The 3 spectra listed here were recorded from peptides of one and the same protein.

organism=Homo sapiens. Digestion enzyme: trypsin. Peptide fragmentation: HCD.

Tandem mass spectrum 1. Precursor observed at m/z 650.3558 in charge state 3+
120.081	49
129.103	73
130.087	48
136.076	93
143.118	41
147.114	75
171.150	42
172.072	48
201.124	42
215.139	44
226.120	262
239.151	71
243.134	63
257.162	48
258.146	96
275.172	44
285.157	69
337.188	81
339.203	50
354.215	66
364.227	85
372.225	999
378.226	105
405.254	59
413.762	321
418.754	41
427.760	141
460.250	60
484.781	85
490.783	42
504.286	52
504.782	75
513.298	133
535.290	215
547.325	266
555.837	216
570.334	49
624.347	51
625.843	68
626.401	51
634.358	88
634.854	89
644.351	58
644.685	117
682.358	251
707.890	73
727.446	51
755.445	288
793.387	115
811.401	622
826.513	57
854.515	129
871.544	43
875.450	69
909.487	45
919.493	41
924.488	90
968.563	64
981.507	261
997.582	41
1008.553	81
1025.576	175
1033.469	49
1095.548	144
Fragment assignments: 120.08 [imm(F)], 129.10 [y1-H2O], 130.09 [y1-NH3], 136.08 [imm(Y)], 147.11 [y1], 172.07 [internal NG], 215.14 [internal EL-CO], 226.12 [internal PQ], 239.15 [b2-NH3], 243.13 [internal EL], 257.16 [b4++], 258.15 [y2-NH3], 275.17 [y2], 285.16 [internal NGI], 354.22 [y3-H2O], 372.23 [y3], 378.23 [b6++], 418.75 [b7-H2O++], 427.76 [b7++], 484.78 [b8++], 504.29 [b9-H2O++], 504.78 [b9-NH3++], 535.29 [y4], 625.84 [b11-NH3++], 626.40 [b5], 634.36 [b11++], 644.35 [prec-H2O+++], 644.69 [prec-NH3+++], 682.36 [y5], 707.89 [b12++], 727.45 [a6], 755.45 [b6], 793.39 [y6-H2O], 811.40 [y6], 826.51 [a7], 854.52 [b7], 924.49 [y7], 968.56 [b8], 981.51 [y8], 997.58 [a9], 1008.55 [b9-NH3], 1025.58 [b9], 1095.55 [y9]
Candidate sequences: {"VRKELEVNGIEFYPQK": 0.99}

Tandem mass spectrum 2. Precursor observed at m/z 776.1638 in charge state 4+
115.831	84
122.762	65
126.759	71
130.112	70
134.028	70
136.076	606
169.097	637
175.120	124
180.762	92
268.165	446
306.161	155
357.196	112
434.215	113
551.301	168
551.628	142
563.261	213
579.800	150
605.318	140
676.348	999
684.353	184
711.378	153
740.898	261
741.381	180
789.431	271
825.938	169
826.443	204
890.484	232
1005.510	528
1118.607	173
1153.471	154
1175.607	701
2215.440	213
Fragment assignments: 136.08 [imm(Y)], 169.10 [b2], 175.12 [y1], 268.17 [b3], 306.16 [y2], 357.20 [internal PMK], 434.22 [y3], 563.26 [y4], 579.80 [y10-NH3++], 676.35 [y5], 684.35 [b13++], 740.90 [b14++], 789.43 [y6], 825.94 [b16++], 826.44 [b16++ iso1], 890.48 [y7], 1005.51 [y8], 1118.61 [y9], 1175.61 [y10]
Candidate sequences: {"PAVPMKPMSINSNLLGYIGIDTIIEQMR": 0.99}

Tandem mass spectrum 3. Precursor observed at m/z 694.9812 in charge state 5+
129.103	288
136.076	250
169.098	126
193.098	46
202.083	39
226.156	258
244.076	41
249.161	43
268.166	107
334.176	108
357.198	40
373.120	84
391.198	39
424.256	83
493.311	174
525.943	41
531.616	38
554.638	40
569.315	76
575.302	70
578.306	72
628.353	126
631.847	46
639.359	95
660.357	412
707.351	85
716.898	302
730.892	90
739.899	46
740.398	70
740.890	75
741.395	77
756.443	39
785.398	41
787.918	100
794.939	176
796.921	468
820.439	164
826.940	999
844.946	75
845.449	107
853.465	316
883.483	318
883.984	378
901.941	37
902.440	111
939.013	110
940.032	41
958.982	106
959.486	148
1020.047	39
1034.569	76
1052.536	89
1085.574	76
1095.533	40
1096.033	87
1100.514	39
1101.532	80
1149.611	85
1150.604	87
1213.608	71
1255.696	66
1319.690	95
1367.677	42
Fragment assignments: 129.10 [y1-H2O], 136.08 [imm(Y)], 169.10 [internal PA], 202.08 [internal NS], 226.16 [b2], 268.17 [internal PAV], 334.18 [internal LGY], 357.20 [internal PMK], 391.20 [internal GYIG], 493.31 [b5], 531.62 [b15+++], 569.32 [b16+++], 575.30 [y9++], 578.31 [y4], 628.35 [y11-CH4SO++], 631.85 [y10++], 639.36 [b12++], 660.36 [y11++], 707.35 [y5], 716.90 [y12++], 730.89 [b14-H2O++], 739.90 [b14++], 740.40 [b14++ iso1], 756.44 [y6-CH4SO], 787.92 [b15-H2O++], 794.94 [y14-CH4SO++], 796.92 [b15++], 820.44 [y6], 826.94 [y14++], 844.95 [b16-NH3++], 845.45 [b16-NH3++ iso1], 853.47 [b16++], 883.48 [y15++], 883.98 [y15++ iso1], 940.03 [y16++], 1020.05 [b19++], 1034.57 [y8], 1149.61 [y9], 1319.69 [y11]
Candidate sequences: {"PKPAVPMKPMSINSNLLGYIGIDTIIEQM[+15.9949]RK": 0.99}

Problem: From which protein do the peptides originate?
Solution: Neuronal-specific septin-3 (SEPTIN3, Q9UH03).

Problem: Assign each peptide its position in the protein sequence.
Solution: PKPAVPMKPMSINSNLLGYIGIDTIIEQMRK (23-53), PAVPMKPMSINSNLLGYIGIDTIIEQMR (25-52), VRKELEVNGIEFYPQK (224-239).

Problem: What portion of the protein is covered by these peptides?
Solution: 47 of 358 amino acid residues (13%).